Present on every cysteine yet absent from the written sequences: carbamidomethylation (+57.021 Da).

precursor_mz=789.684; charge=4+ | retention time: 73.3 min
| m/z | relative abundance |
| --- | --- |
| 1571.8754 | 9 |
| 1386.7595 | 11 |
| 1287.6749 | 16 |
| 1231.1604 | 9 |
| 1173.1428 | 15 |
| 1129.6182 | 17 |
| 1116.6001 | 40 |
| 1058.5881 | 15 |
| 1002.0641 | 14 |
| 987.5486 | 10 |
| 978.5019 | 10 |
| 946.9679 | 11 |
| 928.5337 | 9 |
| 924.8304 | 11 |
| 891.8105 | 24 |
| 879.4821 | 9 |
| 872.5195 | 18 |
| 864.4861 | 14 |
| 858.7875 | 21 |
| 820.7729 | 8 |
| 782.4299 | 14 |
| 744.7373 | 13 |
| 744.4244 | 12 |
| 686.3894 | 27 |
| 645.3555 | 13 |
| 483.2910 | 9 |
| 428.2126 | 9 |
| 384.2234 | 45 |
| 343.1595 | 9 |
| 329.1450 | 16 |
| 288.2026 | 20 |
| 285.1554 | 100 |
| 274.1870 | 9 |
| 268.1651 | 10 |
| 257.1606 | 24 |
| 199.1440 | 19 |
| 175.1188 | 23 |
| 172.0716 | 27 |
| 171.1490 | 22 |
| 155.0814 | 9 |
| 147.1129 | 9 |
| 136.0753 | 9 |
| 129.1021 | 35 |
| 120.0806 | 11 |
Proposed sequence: (+43.01)-GALVVVNDLGGDFKGVGKGSLAADKVVEEIR (confident)
Monoisotopic mass: 3154.6986 Da; Matched intensity: 81%; Source protein: Peroxisomal multifunctional enzyme type 2 (HSD17B4, P51659); Location: 33-63; Protein's organism: Homo sapiens; Observed mass: 3154.707 Da; Order not fixed by the main ion series: G1-A2, G10-D12, G15-V16, G17-K18, G19-L21, V27-E29
Peak identities:
imm. F: 120.0806
int. VV-CO: 171.1490
b2: 172.0716
y1: 175.1188
int. VV: 199.1440
a3: 257.1606
b3: 285.1554
y2: 288.2026
int. VND: 329.1450
int. NDL: 343.1595
b4: 384.2234
int. VVND: 428.2126
b5: 483.2910
y5: 645.3555
y6: 744.4244
y22(3+): 744.7373
y23(3+): 782.4299
y24(3+): 820.7729
y25(3+): 858.7875
y17(2+): 864.4861
y7: 872.5195
y26(3+): 891.8105
y27(3+): 924.8304
y18(2+): 928.5337
y8: 987.5486
y19(2+): 1002.0641
y9: 1058.5881
y22(2+): 1116.6001
y10: 1129.6182
y23(2+): 1173.1428
y25(2+): 1287.6749
y13: 1386.7595
y15: 1571.8754

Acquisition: Biological source: Homo sapiens. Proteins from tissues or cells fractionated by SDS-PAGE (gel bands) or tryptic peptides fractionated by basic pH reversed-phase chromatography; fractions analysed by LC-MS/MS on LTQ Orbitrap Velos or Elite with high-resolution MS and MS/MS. Recorded for this sample: clinical group: histologically normal; time: adult; material: natural killer cells; extract: basic reversed-phase peptide fractionation; method: basic reversed-phase fractionation, LTQ Orbitrap Elite; fraction: 15. Protease for the digest: trypsin. Acquired with HCD fragmentation.